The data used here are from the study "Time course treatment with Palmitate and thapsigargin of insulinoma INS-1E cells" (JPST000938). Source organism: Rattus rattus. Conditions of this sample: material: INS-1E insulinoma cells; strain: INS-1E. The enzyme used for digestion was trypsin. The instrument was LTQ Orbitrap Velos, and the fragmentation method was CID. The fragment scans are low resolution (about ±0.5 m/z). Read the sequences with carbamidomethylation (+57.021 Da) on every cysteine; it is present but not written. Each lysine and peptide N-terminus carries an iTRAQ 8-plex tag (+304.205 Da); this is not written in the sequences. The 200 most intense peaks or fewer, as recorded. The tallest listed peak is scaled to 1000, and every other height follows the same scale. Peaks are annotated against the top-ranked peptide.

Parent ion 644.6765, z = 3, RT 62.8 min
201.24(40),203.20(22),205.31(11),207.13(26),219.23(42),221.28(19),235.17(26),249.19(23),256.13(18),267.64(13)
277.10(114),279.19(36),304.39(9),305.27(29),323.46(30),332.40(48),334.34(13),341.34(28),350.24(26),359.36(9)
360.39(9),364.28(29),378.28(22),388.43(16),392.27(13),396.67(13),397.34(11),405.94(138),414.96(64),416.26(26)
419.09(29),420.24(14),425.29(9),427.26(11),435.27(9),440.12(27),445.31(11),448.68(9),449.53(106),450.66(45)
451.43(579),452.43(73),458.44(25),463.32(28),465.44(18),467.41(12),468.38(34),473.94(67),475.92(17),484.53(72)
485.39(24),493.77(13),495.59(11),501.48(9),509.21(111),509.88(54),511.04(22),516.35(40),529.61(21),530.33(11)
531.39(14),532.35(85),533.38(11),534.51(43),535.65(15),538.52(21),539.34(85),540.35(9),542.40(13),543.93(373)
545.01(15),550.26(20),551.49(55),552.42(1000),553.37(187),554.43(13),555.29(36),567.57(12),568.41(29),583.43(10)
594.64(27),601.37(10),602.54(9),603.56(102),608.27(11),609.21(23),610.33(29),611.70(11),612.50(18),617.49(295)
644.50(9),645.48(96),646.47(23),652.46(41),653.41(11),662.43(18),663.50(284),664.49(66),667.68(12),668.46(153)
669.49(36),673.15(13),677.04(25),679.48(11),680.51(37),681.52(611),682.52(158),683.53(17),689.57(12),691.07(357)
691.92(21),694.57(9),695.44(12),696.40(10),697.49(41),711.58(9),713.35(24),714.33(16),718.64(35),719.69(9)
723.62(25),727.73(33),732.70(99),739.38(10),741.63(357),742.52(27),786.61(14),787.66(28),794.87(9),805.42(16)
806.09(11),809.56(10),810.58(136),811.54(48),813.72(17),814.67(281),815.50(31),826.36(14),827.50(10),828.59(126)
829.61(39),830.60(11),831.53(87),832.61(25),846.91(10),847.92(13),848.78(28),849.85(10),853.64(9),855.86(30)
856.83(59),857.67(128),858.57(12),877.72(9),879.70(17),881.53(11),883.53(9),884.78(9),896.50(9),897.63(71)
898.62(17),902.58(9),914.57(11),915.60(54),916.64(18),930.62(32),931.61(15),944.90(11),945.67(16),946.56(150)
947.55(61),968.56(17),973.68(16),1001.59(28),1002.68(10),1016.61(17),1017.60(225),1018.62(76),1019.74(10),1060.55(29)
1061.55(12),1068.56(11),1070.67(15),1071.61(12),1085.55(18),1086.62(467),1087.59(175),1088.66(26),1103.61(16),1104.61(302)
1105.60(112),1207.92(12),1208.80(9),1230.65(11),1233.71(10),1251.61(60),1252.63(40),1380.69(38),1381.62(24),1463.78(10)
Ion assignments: 451.43 (y1 +K), 277.10 (y2^2 +T), 509.21 (y6^2), 468.38 (b1 +Y), 617.49 (b8^2), 1380.69 (b9 +F), 691.07 (b9^2), 741.63 (b10^2 +T), 1086.62 (y7-NH3), 610.33 (b2-H2O), 552.42 (y2 or y7^2), 681.52 (y3-H2O or b9-H2O^2), 732.70 (y10^2 or b10-H2O^2), 452.43 (y1 iso1), 1087.59 (y7-NH3 iso1), 1381.62 (b9 iso1)
Assignment: YCNSSGFIFTK
Assignment confidence: 90%
Could also be: YCNSSGIFFTK (confidence 5%)
Two adjacent residues could be the other way round.
Precursor mass error: +0.2 ppm; Bonds covered: 5 of 10; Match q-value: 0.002; Neutral mass: 1931.008 Da; Stretches of unproven order: C2-S5, G6-I8